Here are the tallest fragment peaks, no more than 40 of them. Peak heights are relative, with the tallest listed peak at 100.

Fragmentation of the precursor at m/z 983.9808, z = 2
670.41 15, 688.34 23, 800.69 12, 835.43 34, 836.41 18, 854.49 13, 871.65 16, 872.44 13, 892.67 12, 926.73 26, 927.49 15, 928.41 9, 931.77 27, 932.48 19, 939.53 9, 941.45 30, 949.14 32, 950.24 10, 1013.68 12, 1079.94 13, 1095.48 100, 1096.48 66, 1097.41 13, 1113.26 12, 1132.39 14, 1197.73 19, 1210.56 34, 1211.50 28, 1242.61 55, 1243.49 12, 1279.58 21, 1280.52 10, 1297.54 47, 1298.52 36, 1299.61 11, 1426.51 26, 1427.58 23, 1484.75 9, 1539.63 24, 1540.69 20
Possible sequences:
#1 AVSAVLESDPYFGFEEAK(+8.01): good
Share of listed intensity explained: 62%
Bonds covered: 7 of 17
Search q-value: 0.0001
Source protein: 4'-phosphopantetheine phosphatase (PANK4, Q9NVE7)
Position in protein: 573-590
Residues the ladder does not order: A1-V5, P10-Y11, G13-K18
Matched peaks: y6 at 688.34, y7 at 835.43, y9 at 1095.48, y10 at 1210.56, y11 at 1297.54, y12 at 1426.51, y13 at 1539.63, b7 at 670.41, b9 at 872.44, b11 at 1132.39, b12 at 1279.58, y17-H2O++ at 939.53, a10 at 941.45, y7 isotope at 836.41, y9 isotope at 1096.48, y10 isotope at 1211.50, y11 isotope at 1298.52, y12 isotope at 1427.58, y13 isotope at 1540.69

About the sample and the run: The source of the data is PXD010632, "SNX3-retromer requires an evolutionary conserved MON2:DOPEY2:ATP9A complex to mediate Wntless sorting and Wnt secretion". The sample analysed here came from Homo sapiens. Sample details: strain: RPE-1; material: cell lysate; extract: GFP nanotrap immunoprecipitation; silac channels: GFP (light), GFP-SNX3 (medium), GFP-SNX12 (heavy). Cleaved with trypsin. Which instrument and fragmentation? LTQ Orbitrap Velos and CID. Low-resolution MS/MS; allow 0.5 m/z on fragment masses.